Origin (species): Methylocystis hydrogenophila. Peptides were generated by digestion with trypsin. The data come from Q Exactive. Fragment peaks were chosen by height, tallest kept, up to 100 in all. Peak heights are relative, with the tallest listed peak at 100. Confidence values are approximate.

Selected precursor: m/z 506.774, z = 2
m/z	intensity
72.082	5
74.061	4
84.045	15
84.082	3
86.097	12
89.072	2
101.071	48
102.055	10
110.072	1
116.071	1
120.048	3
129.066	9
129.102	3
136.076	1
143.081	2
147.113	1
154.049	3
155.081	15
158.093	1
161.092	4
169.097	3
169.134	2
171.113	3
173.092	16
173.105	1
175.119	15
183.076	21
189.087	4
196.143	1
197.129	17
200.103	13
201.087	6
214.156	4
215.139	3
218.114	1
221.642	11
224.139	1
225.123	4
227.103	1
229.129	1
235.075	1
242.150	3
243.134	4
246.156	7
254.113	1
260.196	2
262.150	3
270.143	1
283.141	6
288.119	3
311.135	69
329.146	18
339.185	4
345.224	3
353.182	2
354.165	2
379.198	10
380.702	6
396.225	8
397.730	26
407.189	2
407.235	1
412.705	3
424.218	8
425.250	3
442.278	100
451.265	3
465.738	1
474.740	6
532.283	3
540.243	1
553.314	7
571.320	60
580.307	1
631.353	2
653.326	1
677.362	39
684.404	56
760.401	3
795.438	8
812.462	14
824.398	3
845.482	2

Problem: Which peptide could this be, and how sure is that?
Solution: EAQIEPVAR, confident, 99%

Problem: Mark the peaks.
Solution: y4 (442.278), b3-H2O (311.135), y5 (571.320), y6 (684.404), imm. Q (101.071), y7-H2O 2+ (397.730), b2-H2O (183.076), b3 (329.146), PV internal (197.129), a2 (173.092), imm. E-H2O (84.045), y1 (175.119), y7 (812.462), AQ internal (200.103), imm. L/I (86.097), y4 2+ (221.642), a1 (102.055), y7-NH3 (795.438), b4-H2O (424.218), y2 (246.156), y5-H2O (553.314), b2 (201.087), imm. V (72.082), QI-CO internal (214.156), IE internal (243.134), IE-H2O internal (225.123), y4-NH3 (425.250), QI internal (242.150), IE-CO internal (215.139), y3 (345.224), VA internal (171.113), PV-CO internal (169.134), y1-NH3 (158.093), y2-NH3 (229.129), EP internal (227.103)
Likely interfering peptide: TSM(ox)PEYIR (2+, m/z 506.74): b2 (189.087), y3 (451.265), y4 (580.307), y5 (677.362), y6 (824.398)